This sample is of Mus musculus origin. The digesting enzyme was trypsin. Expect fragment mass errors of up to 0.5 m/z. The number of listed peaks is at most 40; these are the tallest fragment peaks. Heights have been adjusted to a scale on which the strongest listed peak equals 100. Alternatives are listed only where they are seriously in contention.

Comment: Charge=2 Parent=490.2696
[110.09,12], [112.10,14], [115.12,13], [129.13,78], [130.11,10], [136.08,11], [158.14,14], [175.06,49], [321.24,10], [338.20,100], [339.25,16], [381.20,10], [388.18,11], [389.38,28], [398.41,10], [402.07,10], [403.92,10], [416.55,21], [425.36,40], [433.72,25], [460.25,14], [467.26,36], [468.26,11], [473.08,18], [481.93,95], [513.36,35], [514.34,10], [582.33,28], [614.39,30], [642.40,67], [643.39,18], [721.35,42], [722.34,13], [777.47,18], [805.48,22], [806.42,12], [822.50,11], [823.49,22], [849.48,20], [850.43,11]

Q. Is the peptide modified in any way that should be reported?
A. None.

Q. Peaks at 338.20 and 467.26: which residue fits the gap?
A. Observed 129.06, residue mass 129.04, matched to glutamate (E).

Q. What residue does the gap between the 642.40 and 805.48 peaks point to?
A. The interval measures 163.08 and matches tyrosine (Y), residue mass 163.06.

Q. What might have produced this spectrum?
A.
1. LKRDEYR [strong, 95%]

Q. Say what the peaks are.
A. 338.20 y2, 642.40 b5, 175.06 y1, 721.35 y5-NH3, 467.26 y3, 513.36 b4, 614.39 a5, 582.33 y4, 433.72 y6++, 805.48 b6, 849.48 y6-NH3, 643.39 b5 13C, 777.47 a6, 158.14 y1-NH3, 722.34 y5-NH3 13C, 806.42 b6 13C, 136.08 Imm-Y, 468.26 y3 13C, 850.43 y6-NH3 13C, 514.34 b4 13C, 381.20 b3-NH3, 321.24 y2-NH3, 398.41 b3

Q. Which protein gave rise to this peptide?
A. Peroxisome proliferator-activated receptor gamma coactivator 1-alpha (Ppargc1a, O70343), residues 644 to 650.

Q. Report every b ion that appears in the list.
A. b3, b4, b5 and b6.

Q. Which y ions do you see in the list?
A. y1, y2, y3, y4 and y6.

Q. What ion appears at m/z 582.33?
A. The ion y4 gives the peak at m/z 582.33; it corresponds to the last 4 residues (DEYR), charge 1+.